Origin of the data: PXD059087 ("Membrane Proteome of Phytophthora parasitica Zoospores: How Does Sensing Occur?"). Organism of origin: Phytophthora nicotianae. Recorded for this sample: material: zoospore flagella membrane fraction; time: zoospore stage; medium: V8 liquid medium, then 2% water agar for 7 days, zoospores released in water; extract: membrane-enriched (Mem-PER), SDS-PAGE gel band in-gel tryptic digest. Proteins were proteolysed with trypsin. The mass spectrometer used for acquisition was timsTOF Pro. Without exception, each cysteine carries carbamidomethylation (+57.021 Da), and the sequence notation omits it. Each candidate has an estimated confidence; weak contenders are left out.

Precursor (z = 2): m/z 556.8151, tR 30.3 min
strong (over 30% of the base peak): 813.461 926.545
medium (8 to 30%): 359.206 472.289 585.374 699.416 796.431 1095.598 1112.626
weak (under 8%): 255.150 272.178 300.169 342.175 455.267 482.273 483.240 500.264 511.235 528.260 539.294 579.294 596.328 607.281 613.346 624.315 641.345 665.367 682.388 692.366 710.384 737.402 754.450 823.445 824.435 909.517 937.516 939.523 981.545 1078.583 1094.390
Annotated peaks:
359.206 → y3+
472.289 → y4+
585.374 → y5+
699.416 → y6+
813.461 → y7+
926.545 → y8+
300.169 → b2+
528.260 → b4+
641.345 → b5+
342.175 → y3-NH3+
455.267 → y4-NH3+
682.388 → y6-NH3+
796.431 → y7-NH3+
909.517 → y8-NH3+
511.235 → b4-NH3+
624.315 → b5-NH3+
737.402 → b6-NH3+
272.178 → a2+
500.264 → a4+
613.346 → a5+
1112.626 → prec+
Leading candidate: WINNLLPSR
Conf.: 95%
PTMs: none | Precursor mass error: +1.6 ppm | Intensity explained: 78% | Backbone bonds with an ion: 6 of 8 | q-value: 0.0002 | Protein match: 40S ribosomal protein S15a (AM587_10013052, W2M3F1) | Species: Phytophthora nicotianae | Neutral mass: 1111.616 Da | Stretches of unproven order: P7-R9